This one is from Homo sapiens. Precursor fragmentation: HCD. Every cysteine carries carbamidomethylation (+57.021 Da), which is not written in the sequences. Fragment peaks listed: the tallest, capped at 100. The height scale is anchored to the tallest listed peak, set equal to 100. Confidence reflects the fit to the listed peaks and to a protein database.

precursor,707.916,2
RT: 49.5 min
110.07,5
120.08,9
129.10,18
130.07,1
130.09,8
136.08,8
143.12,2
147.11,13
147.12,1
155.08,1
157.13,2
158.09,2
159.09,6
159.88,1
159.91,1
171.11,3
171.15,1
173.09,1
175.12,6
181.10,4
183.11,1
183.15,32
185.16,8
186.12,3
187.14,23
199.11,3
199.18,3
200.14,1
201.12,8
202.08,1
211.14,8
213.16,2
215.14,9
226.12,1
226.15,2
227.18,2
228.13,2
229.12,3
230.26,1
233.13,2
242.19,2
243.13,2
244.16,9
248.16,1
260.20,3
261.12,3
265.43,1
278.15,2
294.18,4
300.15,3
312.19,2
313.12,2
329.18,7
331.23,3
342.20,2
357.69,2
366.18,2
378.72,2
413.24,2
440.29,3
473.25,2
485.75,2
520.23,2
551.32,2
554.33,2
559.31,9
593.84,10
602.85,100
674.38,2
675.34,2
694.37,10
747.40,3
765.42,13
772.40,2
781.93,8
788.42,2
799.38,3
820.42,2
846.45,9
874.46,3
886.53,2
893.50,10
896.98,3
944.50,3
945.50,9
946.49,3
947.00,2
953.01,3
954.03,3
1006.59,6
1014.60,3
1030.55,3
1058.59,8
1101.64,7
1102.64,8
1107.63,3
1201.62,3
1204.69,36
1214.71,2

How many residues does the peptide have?
Residue count: 13.

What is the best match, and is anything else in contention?
PIPTLKAYAEALK
Posterior probability: 99%

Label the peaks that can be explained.
y1-H2O	129.10
y1-NH3	130.09
imm Y	136.08
y1	147.11
internal-PT-CO	171.11
internal-PT-H2O	181.10
a2	183.15
internal-TL-CO	187.14
internal-PT	199.11
internal-KA	200.14
b2	211.14
internal-TL	215.14
y2-H2O	242.19
y2	260.20
internal-IPT-H2O	294.18
internal-IPT	312.19
y3	331.23
internal-PTLK	440.29
y10^2+	554.33
y11-H2O^2+	593.84
y11^2+	602.85
internal-PTLKAY	674.38
y6	694.37
y7-H2O	747.40
y7	765.42
y8	893.50
y9	1006.59
y10	1107.63
y11	1204.69